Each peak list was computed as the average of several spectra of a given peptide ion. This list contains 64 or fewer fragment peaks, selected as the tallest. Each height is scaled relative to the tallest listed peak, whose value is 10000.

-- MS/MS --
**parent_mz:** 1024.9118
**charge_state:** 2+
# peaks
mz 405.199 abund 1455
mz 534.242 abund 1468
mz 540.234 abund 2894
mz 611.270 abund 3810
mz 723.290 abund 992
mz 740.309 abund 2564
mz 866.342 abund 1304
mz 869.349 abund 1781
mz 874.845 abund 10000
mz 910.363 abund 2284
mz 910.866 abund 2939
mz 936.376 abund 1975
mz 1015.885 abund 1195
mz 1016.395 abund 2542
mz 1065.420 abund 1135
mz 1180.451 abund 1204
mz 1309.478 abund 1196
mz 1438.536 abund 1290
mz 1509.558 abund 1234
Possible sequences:
- DNAPAAAEEDEADSEETER (0.99)
Modified residues: none
Chemical formula: C79H121N23O41
Theoretical neutral mass: 2047.8090 Da
Share of listed intensity explained: 100%
What each peak is:
y3: 405.199
y4: 534.242
b6: 540.234
b7: 611.270
b8-NH3: 723.290
b8: 740.309
y16-NH3++: 866.342
b9: 869.349
y16++: 874.845
y17++: 910.363
y17++ 13C: 910.866
y8: 936.376
precursor-H2O++: 1015.885
precursor-NH3++: 1016.395
y9: 1065.420
y10: 1180.451
y11: 1309.478
y12: 1438.536
y13: 1509.558

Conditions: The origin of the sample is Zea mays. The fragments were produced by CID.